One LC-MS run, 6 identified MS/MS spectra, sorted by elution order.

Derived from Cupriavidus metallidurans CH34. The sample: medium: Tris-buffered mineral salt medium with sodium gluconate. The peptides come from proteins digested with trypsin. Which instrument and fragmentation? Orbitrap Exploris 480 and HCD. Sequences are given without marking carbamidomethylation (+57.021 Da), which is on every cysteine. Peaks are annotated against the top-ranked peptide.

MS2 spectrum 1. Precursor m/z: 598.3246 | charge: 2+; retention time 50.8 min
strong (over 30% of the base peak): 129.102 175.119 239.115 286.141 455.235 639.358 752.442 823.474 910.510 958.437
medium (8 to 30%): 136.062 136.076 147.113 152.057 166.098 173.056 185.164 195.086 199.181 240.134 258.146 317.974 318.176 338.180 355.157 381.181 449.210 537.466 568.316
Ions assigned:
* 147.11 = y(1)
* 318.18 = y(3)
* 455.24 = y(4)
* 568.32 = y(5)
* 639.36 = y(6)
* 752.44 = y(7)
* 823.47 = y(8)
* 910.51 = y(9)
* 173.06 = b(2)
* 286.14 = b(3)
* 129.10 = y(1)-H2O
* 355.16 = b(4)-H2O
* 258.15 = a(3)
* 195.09 = int HG
Call: DGLSALAIHGNK, probability 99%

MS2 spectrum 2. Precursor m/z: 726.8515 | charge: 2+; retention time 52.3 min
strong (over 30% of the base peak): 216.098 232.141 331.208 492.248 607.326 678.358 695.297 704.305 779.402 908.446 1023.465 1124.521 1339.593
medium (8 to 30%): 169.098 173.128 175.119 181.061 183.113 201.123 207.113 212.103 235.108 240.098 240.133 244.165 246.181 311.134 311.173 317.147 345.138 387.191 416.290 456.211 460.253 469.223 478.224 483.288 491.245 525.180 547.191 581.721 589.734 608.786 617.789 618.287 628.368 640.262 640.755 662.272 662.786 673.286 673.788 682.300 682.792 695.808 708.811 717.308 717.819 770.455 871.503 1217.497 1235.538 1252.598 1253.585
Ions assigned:
* 175.12 = y(1)
* 232.14 = y(2)
* 331.21 = y(3)
* 460.25 = y(4)
* 607.33 = y(5)
* 678.36 = y(6)
* 779.40 = y(7)
* 908.45 = y(8)
* 1023.47 = y(9)
* 1124.52 = y(10)
* 1252.60 = y(11)
* 1339.59 = y(12)
* 201.12 = b(2)
* 1235.54 = y(11)-NH3
* 617.79 = y(11)-H2O^2
* 618.29 = y(11)-NH3^2
* 183.11 = b(2)-H2O
* 311.17 = b(3)-H2O
* 173.13 = a(2)
* 216.10 = int SQ
* 317.15 = int SQT
* 345.14 = int QTD
Call: ISQTDETAFEVGR, probability 99%

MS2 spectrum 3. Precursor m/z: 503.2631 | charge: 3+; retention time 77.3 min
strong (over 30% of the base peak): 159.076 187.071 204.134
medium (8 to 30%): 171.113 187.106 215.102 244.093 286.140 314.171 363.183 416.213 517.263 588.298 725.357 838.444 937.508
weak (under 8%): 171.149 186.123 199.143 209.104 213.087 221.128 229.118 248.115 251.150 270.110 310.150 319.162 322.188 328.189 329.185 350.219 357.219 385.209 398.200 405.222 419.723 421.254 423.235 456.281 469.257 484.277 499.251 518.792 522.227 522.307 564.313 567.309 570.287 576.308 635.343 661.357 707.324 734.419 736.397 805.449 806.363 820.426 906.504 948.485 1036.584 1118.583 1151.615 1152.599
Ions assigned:
* 204.13 = y(2)
* 319.16 = y(3)
* 416.21 = y(4)
* 517.26 = y(5)
* 588.30 = y(6)
* 725.36 = y(7)
* 363.18 = y(7)^2
* 838.44 = y(8)
* 419.72 = y(8)^2
* 937.51 = y(9)
* 469.26 = y(9)^2
* 1036.58 = y(10)
* 518.79 = y(10)^2
* 1151.62 = y(11)
* 576.31 = y(11)^2
* 661.36 = y(13)^2
* 187.07 = b(2)
* 244.09 = b(3)
* 186.12 = y(2)-H2O
* 187.11 = y(2)-NH3
* 398.20 = y(4)-H2O
* 499.25 = y(5)-H2O
* 570.29 = y(6)-H2O
* 286.14 = y(6)-NH3^2
* 820.43 = y(8)-H2O
* 567.31 = y(11)-H2O^2
* 159.08 = a(2)
* 171.11 = int GL
* 171.15 = int VV-CO
* 199.14 = int VV
* 209.10 = int HA
* 213.09 = int PD
* 215.10 = int DV
* 229.12 = int LD
* 251.15 = int LH
* 270.11 = int PDG
* 310.15 = int HAT
* 314.17 = int DVV
* 322.19 = int LHA
* 328.19 = int LDV
* 350.22 = int VLH
* 385.21 = int GLDV
* 421.25 = int VLHA
* 423.24 = int LHAT
Call: DAGLDVVLHATPDGK, probability 99%

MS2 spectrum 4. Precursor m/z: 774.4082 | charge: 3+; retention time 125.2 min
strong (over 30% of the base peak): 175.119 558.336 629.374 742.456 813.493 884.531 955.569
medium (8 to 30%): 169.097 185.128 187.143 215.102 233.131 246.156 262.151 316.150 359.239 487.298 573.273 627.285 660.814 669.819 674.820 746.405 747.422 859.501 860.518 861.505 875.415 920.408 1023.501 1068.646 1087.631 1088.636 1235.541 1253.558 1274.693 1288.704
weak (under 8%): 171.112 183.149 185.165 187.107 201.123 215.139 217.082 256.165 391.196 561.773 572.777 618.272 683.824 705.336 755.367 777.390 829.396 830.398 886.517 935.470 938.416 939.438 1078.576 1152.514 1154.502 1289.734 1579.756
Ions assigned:
* 175.12 = y(1)
* 246.16 = y(2)
* 359.24 = y(3)
* 487.30 = y(4)
* 558.34 = y(5)
* 629.37 = y(6)
* 742.46 = y(7)
* 813.49 = y(8)
* 884.53 = y(9)
* 955.57 = y(10)
* 1068.65 = y(11)
* 215.10 = b(2)
* 316.15 = b(3)
* 777.39 = b(7)
* 1152.51 = b(11)
* 1253.56 = b(12)
* 627.29 = b(12)^2
* 683.82 = b(13)^2
* 1579.76 = b(16)
* 1235.54 = b(12)-H2O
* 618.27 = b(12)-H2O^2
* 674.82 = b(13)-H2O^2
* 187.11 = a(2)
* 185.13 = int LA
* 187.14 = int TL-CO
* 215.14 = int TL
* 217.08 = int DT
* 256.17 = int LAA
Call: VDTPNLHGTGCTLAAAIAAQLAR, probability 99%

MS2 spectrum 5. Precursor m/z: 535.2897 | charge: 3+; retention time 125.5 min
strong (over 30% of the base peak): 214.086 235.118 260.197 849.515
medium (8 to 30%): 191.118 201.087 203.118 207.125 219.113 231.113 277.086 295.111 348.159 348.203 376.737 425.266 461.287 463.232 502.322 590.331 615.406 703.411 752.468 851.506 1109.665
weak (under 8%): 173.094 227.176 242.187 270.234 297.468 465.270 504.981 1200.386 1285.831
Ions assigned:
* 260.20 = y(2)
* 502.32 = y(4)
* 615.41 = y(5)
* 752.47 = y(6)
* 376.74 = y(6)^2
* 849.52 = y(7)
* 425.27 = y(7)^2
* 1109.67 = y(9)
* 295.11 = b(2)
* 242.19 = y(2)-H2O
* 231.11 = b(2)-CH4SO
* 348.20 = int LPH
* 461.29 = int LPHL
* 590.33 = int PHLLE
* 703.41 = int PHLLEL
Call: FM(+15.99)EAFLPHLLELK, probability 99%

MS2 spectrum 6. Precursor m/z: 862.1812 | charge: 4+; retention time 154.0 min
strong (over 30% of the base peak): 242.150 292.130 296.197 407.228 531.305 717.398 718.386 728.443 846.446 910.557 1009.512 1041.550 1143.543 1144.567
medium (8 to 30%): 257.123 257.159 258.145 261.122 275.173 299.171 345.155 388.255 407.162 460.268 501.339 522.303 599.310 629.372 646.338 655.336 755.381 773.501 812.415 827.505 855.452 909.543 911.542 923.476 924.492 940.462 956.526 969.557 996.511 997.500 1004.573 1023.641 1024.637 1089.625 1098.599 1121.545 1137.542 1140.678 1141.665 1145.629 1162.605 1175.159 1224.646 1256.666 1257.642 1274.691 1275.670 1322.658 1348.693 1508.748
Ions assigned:
* 460.27 = y(3)
* 531.31 = y(4)
* 717.40 = y(6)
* 846.45 = y(7)
* 1009.51 = y(8)
* 1322.66 = y(11)
* 629.37 = b(6)
* 728.44 = b(7)
* 827.51 = b(8)
* 257.16 = y(2)-NH3
Call: VPPHVVVVLDEAYNEYLDAGQQYESVAWVR, probability 90%